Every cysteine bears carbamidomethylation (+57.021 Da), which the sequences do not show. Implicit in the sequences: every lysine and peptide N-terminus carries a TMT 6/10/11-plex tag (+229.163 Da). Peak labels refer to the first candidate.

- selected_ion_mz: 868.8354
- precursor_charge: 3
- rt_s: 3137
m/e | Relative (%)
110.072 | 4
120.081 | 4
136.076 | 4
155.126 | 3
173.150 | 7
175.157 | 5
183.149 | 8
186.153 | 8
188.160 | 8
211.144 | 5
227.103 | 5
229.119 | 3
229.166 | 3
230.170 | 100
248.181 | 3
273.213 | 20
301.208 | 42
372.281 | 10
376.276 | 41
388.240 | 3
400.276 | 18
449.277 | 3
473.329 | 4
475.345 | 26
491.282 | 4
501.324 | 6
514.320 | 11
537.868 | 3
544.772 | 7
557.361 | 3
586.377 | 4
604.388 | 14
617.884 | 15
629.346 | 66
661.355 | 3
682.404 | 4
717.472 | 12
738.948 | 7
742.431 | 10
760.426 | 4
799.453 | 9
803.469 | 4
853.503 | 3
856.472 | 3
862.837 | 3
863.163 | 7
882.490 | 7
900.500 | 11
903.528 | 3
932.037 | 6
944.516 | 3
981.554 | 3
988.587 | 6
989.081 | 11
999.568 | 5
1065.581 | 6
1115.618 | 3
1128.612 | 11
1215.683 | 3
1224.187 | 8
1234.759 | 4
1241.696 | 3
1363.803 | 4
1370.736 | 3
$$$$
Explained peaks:
  376.276 y1 +K
  475.345 y2 +V
  604.388 y3 +E
  717.472 y4 +L
  537.868 y5(2+) +K
  1234.759 y6 +C
  617.884 y6(2+)
  1363.803 y7 +E
  682.404 y7(2+)
  738.948 y8(2+) +I
  803.469 y9(2+) +E
  903.528 y11(2+) +TV
  932.037 y12(2+) +G
  988.587 y13(2+) +L
  301.208 b1 +A
  400.276 b2 +V
  514.320 b3 +N
  629.346 b4 +D
  742.431 b5 +L
  799.453 b6 +G
  900.500 b7 +T
  999.568 b8 +V
  1128.612 b9 +E
  1241.696 b10 +I
  1370.736 b11 +E
  944.516 b13(2+) +CK
  1065.581 b15(2+) +LE
  586.377 y3-18
  882.490 b7-18
  981.554 b8-18
  273.213 a1
  372.281 a2
  862.837 p-18(3+)
  863.163 p-17(3+)
  229.119 internal DL
  760.426 internal IECK
  230.170 cleaved tag
  989.081 y13(2+) isotope
Matches: {"AVNDLGTVEIECKLEVK": "near certain, 99%"}
Chemical formula: C106[13C]12H201N24[15N]3O35S
Monoisotopic mass: 2603.4813 Da
Protein: Myosin-binding protein C, slow-type (Mybpc1, A0A571BEN1)
Measured neutral mass: 2603.484 Da

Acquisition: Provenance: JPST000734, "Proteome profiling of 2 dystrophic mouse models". Taxon: Mus musculus. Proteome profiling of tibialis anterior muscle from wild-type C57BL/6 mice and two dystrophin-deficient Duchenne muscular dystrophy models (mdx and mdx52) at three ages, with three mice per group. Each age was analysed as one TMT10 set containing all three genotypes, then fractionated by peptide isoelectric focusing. The sample: strain: C57BL/6 background; material: tibialis anterior muscle; health: mixed: healthy and Duchenne muscular dystrophy models; time: 16 weeks of age; multiplexed genotypes: wild type, mdx, mdx52 (3 mice each); fraction: IEF fraction 46. Enzyme used for proteolysis: trypsin. The peptide ions were fragmented by HCD; the mass spectrometer was Q Exactive.